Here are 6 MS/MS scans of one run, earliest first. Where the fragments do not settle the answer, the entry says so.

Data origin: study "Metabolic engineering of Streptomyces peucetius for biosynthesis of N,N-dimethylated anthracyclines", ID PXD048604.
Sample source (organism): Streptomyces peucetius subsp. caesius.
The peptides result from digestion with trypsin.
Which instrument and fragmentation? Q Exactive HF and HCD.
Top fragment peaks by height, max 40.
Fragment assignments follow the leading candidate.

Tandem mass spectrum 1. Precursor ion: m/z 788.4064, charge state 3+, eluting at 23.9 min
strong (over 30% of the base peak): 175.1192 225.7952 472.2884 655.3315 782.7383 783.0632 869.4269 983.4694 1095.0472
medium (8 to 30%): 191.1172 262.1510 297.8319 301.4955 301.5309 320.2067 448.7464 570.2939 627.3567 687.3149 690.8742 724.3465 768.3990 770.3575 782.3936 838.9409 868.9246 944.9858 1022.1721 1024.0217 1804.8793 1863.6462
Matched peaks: y1+ +R 175.1192, y6+ 687.3149, y10+ 983.4694, y11++ +R 570.2939, y17++ 868.9246, b6+ 627.3567, b9++ +PTA 448.7464, b13++ 690.8742, b17++ 838.9409, b22++ 1095.0472, precursor-H2O+++ 782.3936, precursor-NH3+++ 782.7383, y17++ isotope 869.4269
Peptide: KAAEARPTAAQERPGAAPGGWDR
Estimated probability: 0.90
Modifications: none
Monoisotopic mass: 2362.1890 Da

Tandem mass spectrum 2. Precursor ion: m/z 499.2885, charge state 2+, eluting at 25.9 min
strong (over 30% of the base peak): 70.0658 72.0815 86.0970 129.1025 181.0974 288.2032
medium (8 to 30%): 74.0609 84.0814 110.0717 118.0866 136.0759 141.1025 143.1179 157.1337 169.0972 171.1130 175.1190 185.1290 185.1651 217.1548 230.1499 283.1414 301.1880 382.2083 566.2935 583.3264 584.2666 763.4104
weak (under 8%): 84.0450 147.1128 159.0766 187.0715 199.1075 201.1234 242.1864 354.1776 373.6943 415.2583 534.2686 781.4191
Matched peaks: none made
Peptide: none found

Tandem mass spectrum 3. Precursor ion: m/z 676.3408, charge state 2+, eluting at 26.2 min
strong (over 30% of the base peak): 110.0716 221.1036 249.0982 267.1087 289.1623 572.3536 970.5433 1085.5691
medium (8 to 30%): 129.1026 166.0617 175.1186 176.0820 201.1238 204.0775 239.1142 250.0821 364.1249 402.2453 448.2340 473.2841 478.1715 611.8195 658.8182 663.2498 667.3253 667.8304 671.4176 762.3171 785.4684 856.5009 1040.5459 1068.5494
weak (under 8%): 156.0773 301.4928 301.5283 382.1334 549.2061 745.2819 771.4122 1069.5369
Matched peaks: none made
Peptide: unknown

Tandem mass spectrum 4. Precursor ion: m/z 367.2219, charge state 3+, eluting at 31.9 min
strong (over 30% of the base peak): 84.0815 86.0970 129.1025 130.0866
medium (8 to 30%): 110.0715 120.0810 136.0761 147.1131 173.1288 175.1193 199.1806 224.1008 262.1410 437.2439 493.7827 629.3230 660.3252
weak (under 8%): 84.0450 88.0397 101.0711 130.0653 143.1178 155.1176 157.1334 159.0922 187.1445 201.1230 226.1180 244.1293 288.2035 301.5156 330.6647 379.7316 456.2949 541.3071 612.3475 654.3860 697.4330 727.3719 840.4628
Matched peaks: y1+ +K 147.1131, y2+ +D 262.1410, y7++ 379.7316, y8++ +D 437.2439, y9++ +L 493.7827, b6+ 654.3860, y1-H2O+ 129.1025, y1-NH3+ 130.0866, y2-H2O+ 244.1293, a2+ 199.1806, imm K-NH3 84.0815, imm L/I 86.0970, imm D 88.0397
Peptide: LLDRVGLADK
Estimated probability: 0.98
Modifications: none
Monoisotopic mass: 1098.6397 Da

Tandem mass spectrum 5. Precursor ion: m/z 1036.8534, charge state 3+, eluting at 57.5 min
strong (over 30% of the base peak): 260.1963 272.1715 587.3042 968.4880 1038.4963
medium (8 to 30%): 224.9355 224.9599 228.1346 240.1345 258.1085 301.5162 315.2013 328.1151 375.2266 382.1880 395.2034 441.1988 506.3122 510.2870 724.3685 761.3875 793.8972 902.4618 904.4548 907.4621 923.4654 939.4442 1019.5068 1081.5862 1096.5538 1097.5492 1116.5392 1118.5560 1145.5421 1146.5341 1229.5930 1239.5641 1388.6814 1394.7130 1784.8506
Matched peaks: y2+ +LK 260.1963, y3+ +D 375.2266, y5+ +PD 587.3042, y6+ +H 724.3685, y8+ +PF 968.4880, y13++ 793.8972, y18++ 1116.5392, b11+ 1081.5862, b16+ 1784.8506, int. GIG 228.1346, int. PDD 328.1151, int. PFH 382.1880, int. PDDL 441.1988, int. KPFH 510.2870
Peptide: LGIGPPVKDGFYYDFDVEKPFHPDDLK
Estimated probability: 0.90
Modifications: none
Monoisotopic mass: 3107.5280 Da

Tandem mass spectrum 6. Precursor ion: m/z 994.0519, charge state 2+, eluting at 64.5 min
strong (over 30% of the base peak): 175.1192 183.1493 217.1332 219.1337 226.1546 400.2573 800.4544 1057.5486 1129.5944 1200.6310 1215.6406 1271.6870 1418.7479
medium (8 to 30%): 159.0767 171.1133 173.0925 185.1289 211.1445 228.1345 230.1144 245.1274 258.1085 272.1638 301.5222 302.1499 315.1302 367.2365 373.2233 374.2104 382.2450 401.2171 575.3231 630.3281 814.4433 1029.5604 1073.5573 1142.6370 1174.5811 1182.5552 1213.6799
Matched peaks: none made
Peptide: no reliable match